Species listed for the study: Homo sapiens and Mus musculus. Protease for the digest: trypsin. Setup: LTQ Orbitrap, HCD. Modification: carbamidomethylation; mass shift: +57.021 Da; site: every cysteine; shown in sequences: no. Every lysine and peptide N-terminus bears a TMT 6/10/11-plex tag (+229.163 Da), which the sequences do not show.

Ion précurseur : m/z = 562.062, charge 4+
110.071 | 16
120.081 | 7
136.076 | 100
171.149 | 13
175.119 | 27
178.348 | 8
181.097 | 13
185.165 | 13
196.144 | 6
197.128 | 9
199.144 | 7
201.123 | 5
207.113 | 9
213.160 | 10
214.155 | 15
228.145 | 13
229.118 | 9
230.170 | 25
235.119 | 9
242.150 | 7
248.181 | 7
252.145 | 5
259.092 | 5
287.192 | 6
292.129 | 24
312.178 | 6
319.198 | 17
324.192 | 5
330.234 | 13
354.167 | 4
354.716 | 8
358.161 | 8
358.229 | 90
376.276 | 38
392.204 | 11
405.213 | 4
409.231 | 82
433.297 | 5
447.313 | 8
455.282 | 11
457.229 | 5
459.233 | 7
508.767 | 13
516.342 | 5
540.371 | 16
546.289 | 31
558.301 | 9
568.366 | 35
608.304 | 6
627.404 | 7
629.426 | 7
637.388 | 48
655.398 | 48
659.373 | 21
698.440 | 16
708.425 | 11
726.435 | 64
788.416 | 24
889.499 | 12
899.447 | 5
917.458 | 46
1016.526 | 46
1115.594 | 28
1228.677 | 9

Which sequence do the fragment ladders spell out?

The neutral mass is 2244.219 Da for the 4+ precursor at m/z 562.062.

We read the y series from the C-terminus, starting from water plus a proton (19.018):
y1 175.119: +156.101 = R
y2 312.178: +137.059 = H
y3 409.231: +97.053 = P
y4 546.289: +137.058 = H
y5 659.373: +113.084 = L/I
y6 788.416: +129.043 = E
y7 917.458: +129.042 = E
y8 1016.526: +99.068 = V
y9 1115.594: +99.068 = V
y10 1228.677: +113.083 = L/I
Remaining mass between the last y ion and MH+: 1016.55 = an open gap

Starting from a proton (1.007), the b series reads from the N-terminus:
b1 287.192: +286.185 = G with the terminal +229.16
b2 358.229: +71.037 = A
b3 455.282: +97.053 = P
b4 568.366: +113.084 = L/I
b5 655.398: +87.032 = S
b6 726.435: +71.037 = A
b7 889.499: +163.064 = Y

Across the two ladders, b 889.499 to the complement of y 1228.677: 128.06 = Q

The spectrum matches GAPISAYQIVVEELHPHR, whose calculated mass is 2244.222 Da. Note that the steps do not separate L from I.

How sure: 99%
Annotated peaks: 175.119: y1; 312.178: y2; 409.231: y3; 546.289: y4; 659.373: y5; 788.416: y6; 917.458: y7; 459.233: y7²⁺; 1016.526: y8; 508.767: y8²⁺; 1115.594: y9; 558.301: y9²⁺; 1228.677: y10; 287.192: b1; 358.229: b2; 455.282: b3; 568.366: b4; 655.398: b5; 726.435: b6; 889.499: b7; 392.204: y3-NH3; 899.447: y7-H2O; 637.388: b5-H2O; 708.425: b6-H2O; 330.234: a2; 540.371: a4; 627.404: a5; 698.440: a6; 171.149: int VV-CO; 185.165: int IV-CO; 199.144: int VV; 201.123: int IS; 213.160: int IV; 214.155: int QI-CO; 229.118: int VE; 235.119: int HP; 242.150: int QI; 259.092: int EE; 292.129: int YQ; 358.161: int VEE; 405.213: int YQI; 457.229: int VVEE; 110.071: imm(H); 136.076: imm(Y); 230.170: whole tag